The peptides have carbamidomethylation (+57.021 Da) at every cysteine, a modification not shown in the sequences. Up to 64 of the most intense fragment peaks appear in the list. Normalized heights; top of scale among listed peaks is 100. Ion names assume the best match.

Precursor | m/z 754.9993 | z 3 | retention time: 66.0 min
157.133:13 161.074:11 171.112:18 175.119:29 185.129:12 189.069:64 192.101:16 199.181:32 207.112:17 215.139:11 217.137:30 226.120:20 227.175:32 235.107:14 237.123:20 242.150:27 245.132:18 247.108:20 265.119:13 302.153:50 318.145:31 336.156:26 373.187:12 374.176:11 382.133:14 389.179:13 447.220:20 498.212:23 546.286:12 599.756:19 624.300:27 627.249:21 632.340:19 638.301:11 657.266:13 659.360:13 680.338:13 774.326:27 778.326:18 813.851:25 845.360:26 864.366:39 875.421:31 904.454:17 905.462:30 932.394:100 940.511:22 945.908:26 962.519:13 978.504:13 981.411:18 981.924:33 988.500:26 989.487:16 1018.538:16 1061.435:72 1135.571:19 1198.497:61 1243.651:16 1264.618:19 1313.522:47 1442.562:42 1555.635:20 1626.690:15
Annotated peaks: y1 +R at 175.12 | y3 +CY at 498.21 | y4 +E at 627.25 | y5 +F at 774.33 | y6 +A at 845.36 | y7 +S at 932.39 | y8 +E at 1061.44 | y9 +H at 1198.50 | y9++ at 599.76 | y10 +D at 1313.52 | y10++ at 657.27 | y11 +E at 1442.56 | y12 +L at 1555.64 | y12++ at 778.33 | y13 +A at 1626.69 | y13++ at 813.85 | y14++ +T at 864.37 | y15++ +Y at 945.91 | y16++ +A at 981.41 | b2 +MG at 189.07 | b3 +I at 302.15 | b4 +A at 373.19 | a2 at 161.07 | IA-CO internal at 157.13 | GI internal at 171.11 | IA internal at 185.13 | AY-CO internal at 207.11 | AY internal at 235.11 | YT-CO internal at 237.12 | GIA internal at 242.15 | YT-H2O internal at 247.11 | YT internal at 265.12 | AYT-H2O internal at 318.15 | AYT internal at 336.16 | EDH internal at 382.13
Proposed sequence: MGIAYTALEDHESAFECYR (99%)
Mods: only the fixed ones
Bonds covered: 16 of 18
Protein match: SGTA homodimerisation domain-containing protein (DPMN_081210, A0A9D3Y5L1)
Position in protein: 168-186
Residues whose order the peaks leave open: M1-G2, C17-Y18

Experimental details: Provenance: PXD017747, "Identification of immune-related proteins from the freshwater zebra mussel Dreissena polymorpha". Organism of origin: Dreissena polymorpha. Proteins were digested with trypsin. Acquisition was done on Q Exactive HF.